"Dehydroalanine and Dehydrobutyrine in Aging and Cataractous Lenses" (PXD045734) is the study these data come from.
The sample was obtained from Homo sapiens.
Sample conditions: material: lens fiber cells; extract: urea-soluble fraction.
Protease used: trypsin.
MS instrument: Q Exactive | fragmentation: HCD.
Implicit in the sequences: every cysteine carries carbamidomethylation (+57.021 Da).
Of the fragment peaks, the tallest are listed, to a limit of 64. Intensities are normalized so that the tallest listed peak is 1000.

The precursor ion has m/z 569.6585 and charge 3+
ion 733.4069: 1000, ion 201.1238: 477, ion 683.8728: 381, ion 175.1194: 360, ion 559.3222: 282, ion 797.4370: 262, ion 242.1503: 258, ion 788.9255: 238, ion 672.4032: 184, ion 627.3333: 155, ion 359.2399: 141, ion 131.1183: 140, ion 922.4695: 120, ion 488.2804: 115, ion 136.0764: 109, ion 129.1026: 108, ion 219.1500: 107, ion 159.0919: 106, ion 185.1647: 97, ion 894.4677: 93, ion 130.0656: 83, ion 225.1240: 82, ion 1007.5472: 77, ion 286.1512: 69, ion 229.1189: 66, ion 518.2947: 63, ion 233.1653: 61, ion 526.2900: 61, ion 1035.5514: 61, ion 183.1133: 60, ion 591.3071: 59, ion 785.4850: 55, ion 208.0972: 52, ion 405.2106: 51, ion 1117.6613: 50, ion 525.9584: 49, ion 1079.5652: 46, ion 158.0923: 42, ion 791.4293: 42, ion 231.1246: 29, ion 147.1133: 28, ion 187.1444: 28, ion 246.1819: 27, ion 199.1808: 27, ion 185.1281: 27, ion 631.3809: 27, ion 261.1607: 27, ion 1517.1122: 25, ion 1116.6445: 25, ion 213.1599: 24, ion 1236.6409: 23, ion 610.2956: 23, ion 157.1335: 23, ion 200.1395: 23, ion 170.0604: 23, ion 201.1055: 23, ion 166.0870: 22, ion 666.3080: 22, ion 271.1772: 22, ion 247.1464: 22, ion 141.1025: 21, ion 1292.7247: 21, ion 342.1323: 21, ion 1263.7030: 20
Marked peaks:
157.1335	internal LA-CO
158.0923	y1-NH3
175.1194	y1
183.1133	internal IS-H2O
185.1281	internal LA
185.1647	internal VI-CO
201.1238	internal IS
213.1599	internal VI
225.1240	b2-NH3
242.1503	b2
271.1772	y2-NH3
359.2399	y3
488.2804	y4
559.3222	y5
591.3071	b5
627.3333	y11^2
672.4032	y6
683.8728	y12^2
733.4069	y13^2
785.4850	y7
788.9255	y14-NH3^2
791.4293	b7
797.4370	y14^2
894.4677	a8
922.4695	b8
1035.5514	b9
1116.6445	y10
Peptide call: IQVIDISMILAEAIR plus a sodium ion in place of a proton (+21.982 Da), site not determined - 0.90
Precursor neutral mass: 1705.954 Da